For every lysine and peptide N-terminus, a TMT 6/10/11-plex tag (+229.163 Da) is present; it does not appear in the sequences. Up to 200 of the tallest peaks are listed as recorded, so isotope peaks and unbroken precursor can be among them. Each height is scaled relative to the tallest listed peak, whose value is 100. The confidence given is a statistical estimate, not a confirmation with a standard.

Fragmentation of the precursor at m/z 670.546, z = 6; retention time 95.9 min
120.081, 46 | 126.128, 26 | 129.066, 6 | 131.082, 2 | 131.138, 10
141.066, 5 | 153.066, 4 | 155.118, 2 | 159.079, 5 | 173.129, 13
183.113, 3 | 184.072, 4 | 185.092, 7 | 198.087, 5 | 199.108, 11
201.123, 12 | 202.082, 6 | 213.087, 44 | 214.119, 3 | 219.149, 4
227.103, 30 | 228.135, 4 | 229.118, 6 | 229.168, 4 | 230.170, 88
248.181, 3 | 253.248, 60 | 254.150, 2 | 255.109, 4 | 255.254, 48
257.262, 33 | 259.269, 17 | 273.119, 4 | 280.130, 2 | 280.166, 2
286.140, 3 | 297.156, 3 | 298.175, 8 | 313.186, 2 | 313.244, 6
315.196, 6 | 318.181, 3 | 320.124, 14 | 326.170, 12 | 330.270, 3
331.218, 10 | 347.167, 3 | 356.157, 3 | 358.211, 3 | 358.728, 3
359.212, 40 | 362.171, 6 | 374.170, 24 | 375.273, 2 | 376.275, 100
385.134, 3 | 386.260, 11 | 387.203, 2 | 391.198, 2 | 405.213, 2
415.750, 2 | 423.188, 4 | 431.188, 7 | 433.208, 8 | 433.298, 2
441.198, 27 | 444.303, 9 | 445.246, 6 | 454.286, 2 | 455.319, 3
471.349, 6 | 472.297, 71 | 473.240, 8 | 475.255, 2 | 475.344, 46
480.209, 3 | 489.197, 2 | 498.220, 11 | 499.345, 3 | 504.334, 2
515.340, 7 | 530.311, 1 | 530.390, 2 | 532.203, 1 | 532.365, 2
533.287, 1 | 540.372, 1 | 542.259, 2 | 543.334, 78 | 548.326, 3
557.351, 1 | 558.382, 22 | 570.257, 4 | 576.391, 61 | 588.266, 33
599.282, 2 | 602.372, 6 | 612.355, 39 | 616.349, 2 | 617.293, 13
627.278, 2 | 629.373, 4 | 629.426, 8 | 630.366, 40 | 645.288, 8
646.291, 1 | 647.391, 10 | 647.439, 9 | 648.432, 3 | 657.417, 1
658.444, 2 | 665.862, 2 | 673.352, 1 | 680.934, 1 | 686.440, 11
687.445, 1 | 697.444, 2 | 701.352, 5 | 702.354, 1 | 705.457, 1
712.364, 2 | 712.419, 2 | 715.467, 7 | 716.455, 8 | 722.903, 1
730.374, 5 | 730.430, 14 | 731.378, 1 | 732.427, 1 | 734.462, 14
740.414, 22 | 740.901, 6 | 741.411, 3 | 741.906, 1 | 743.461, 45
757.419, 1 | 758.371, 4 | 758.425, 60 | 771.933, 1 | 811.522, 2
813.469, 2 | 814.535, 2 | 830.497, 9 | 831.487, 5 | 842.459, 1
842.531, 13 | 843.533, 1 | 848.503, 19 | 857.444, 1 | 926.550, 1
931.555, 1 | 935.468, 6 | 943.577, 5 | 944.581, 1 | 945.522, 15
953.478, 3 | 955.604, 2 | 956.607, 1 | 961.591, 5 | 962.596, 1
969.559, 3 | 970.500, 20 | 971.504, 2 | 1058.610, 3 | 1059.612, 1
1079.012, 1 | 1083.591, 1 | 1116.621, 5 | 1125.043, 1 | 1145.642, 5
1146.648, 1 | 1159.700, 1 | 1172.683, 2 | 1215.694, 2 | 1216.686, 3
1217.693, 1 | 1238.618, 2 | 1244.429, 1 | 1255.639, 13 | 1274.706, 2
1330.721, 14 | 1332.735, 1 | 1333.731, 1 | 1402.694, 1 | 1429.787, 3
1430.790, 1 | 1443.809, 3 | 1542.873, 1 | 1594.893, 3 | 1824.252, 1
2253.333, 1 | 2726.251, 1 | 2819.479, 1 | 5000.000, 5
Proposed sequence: ELASQPDIDGFLVGGASLKPEFVDIINSATVK
Certainty: probable, 90%
Modifications: only the fixed ones | Formula: C174[13C]12H300N39[15N]3O55 | Theoretical neutral mass: 4017.2283 Da | Share of listed intensity explained: 69% | Bonds covered: 15 of 31 | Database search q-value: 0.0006 | Species: Pisum sativum
Identified fragments: immonium F (120.081); tag reporter (126.128); int GA (129.066); tag reporter (131.138); int SL-CO (173.129); int SL-H2O (183.113); int NS-H2O (184.072); int PD-CO (185.092); int PE-CO (199.108); int SL (201.123); int NS (202.082); int PD (213.087); int VGG (214.119); int PE (227.103); int IN (228.135); int DI (229.118); intact tag (230.170); int NSA-H2O (255.109); int NSA (273.119); int IDG (286.140); int GFL (318.181); int DGF (320.124); int PDI (326.170); a1+ (331.218); int PEF-H2O (356.157); y5-H2O++ (358.728); b1+ (359.212); int FVD (362.171); int PEF (374.170); y1+ (376.275); y6-H2O++ (415.750); int IDGF (433.208); int PDID (441.198); a2+ (444.303); b2-H2O+ (454.286); int KP (455.319); int LK (471.349); b2+ (472.297); int PEFV (473.240); int FVDI (475.255); y2+ (475.344); int PDIDG (498.220); a3+ (515.340); b3+ (543.334); y3-H2O+ (558.382); y3+ (576.391); int PEFVD (588.266); a4+ (602.372); b4-H2O+ (612.355); b4+ (630.366); int PDIDGF (645.288); int PDIDGF isotope (646.291); int LKPE (697.444); int PEFVDI (701.352); int PEFVDI isotope (702.354); y5-H2O+ (716.455); a5+ (730.430); y5+ (734.462); b5-H2O+ (740.414); b5-H2O+ isotope (741.411); b5+ (758.425); y6-H2O+ (830.497); y6+ (848.503); y7-H2O+ (943.577); y7-H2O+ isotope (944.581); b7-NH3+ (953.478); y7+ (961.591); y7+ isotope (962.596); b7+ (970.500); b7+ isotope (971.504); b8+ (1083.591); y9-NH3+ (1172.683); b10-NH3+ (1238.618); b10+ (1255.639); b11+ (1402.694)

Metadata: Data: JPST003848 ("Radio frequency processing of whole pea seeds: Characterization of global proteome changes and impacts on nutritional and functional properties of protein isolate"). This one is from Lathyrus oleraceus subsp. oleraceus. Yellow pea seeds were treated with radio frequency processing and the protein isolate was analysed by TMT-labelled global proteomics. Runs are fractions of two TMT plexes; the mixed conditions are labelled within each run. The sample: material: seed protein isolate. The sample was digested using trypsin. For these measurements the instrument was Q Exactive.